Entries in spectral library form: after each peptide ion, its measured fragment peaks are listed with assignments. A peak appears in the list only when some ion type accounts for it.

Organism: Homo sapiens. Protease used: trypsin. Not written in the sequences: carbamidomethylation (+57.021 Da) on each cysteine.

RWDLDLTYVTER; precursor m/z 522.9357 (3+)
686.325|100 = b(5)
504.276|60 = y(4)
136.076|60 = imm(Y)
667.339|53 = y(5)
405.209|36 = y(3)
175.119|32 = y(1)
799.411|26 = b(6)
882.444|22 = b(7)-H2O
768.379|13 = y(6)
458.213|12 = b(3)
571.299|11 = b(4)
900.458|10 = b(7)
159.092|6 = imm(W)
Match confidence: almost certain